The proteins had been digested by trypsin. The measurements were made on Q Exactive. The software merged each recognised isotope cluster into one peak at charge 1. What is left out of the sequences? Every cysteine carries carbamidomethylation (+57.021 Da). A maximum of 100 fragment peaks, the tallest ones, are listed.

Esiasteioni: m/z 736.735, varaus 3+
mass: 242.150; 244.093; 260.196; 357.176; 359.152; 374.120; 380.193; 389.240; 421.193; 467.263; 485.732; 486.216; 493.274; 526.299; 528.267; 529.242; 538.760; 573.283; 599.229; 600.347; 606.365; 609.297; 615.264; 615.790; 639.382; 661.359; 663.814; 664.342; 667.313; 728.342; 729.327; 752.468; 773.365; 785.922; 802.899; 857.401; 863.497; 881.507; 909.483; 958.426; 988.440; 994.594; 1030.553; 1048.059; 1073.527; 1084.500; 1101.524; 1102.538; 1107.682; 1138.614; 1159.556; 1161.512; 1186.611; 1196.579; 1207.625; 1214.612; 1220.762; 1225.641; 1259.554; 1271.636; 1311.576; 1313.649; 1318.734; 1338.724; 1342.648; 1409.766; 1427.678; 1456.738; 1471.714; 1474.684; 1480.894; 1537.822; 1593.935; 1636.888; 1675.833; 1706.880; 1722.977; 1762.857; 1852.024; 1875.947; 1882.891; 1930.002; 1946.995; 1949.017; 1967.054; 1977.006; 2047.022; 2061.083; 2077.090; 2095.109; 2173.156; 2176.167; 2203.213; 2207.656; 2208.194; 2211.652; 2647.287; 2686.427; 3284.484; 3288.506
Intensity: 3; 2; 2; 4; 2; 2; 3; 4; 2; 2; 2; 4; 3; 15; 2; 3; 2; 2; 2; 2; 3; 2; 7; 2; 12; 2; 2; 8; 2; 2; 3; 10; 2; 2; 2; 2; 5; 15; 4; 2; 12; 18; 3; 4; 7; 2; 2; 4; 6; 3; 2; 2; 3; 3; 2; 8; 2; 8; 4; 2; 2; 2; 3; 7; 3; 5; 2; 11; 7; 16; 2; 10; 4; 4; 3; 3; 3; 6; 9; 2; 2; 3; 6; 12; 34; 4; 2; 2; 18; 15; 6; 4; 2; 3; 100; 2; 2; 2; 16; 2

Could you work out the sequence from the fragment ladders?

Precursor record: m/z 736.735 | charge 3+ | neutral mass 2207.183 Da.

y ladder, read from the C-terminal end, beginning with water plus a proton (19.018):
y2 260.196: +241.178 = a gap that may be K + L/I (this step gives no order)
y3 389.240: +129.044 = E
y4 526.299: +137.059 = H
y5 639.382: +113.083 = L/I
y6 752.468: +113.086 = L/I
y7 881.507: +129.039 = E
y8 994.594: +113.087 = L/I
y9 1107.682: +113.088 = L/I
y10 1220.762: +113.080 = L/I
y? 1593.935: +373.173 = residues not identified by this step
y? 1722.977: +129.042 = E
y? 1852.024: +129.047 = E
y? 1967.054: +115.030 = D
y? 2095.109: +128.055 = Q
Gap from the last y ion to MH+: 113.08 = L/I

Here is the b series, read from the N-terminus and starting from a proton (1.007):
b2 242.150: +241.143 = a gap that may be L/I + Q (this step gives no order)
b3 357.176: +115.026 = D
b4 486.216: +129.040 = E
b5 615.264: +129.048 = E
b7 857.401: +242.137 = a gap that may be E + L/I, or K + N (this step gives no order)
b8 988.440: +131.039 = M
b9 1101.524: +113.084 = L/I
b10 1214.612: +113.088 = L/I
b12 1456.738: +242.126 = a gap that may be E + L/I, or K + N (this step gives no order)
b? 1949.017: +492.279 = residues not identified by this step
Between the last b ion and the whole peptide (MH+ - H2O): 241.16 = a gap that may be K + L/I (this step gives no order)

The steps fix LQDEE{242.137}MLLLELLHE{241.178}, where a mass stands for residues that they leave open. Each L may be isoleucine.

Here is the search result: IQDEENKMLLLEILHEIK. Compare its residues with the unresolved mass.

NK weighs 242.138, for the gap of 242.137.
IK weighs 241.179, for the gap of 241.178.
Its calculated mass is 2207.187 Da, and the precursor gives 2207.183.

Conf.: 0.99
Fragment ions:
242.15: b(2)
244.09: internal QD
260.20: y(2)
357.18: b(3)
374.12: internal DEE
380.19: internal LHE
389.24: y(3)
486.22: b(4)
493.27: internal EILH
526.30: y(4)
615.26: b(5)
639.38: y(5)
752.47: y(6)
857.40: b(7)
863.50: y(7)-H2O
881.51: y(7)
988.44: b(8)
994.59: y(8)
1048.06: y(17)++
1073.53: a(9)
1084.50: b(9)-NH3
1101.52: b(9)
1107.68: y(9)
1186.61: a(10)
1214.61: b(10)
1220.76: y(10)
1456.74: b(12)
1593.94: y(13)
1722.98: y(14)
1852.02: y(15)
1949.02: b(16)
1967.05: y(16)
2077.09: y(17)-H2O
2095.11: y(17)
2208.19: precursor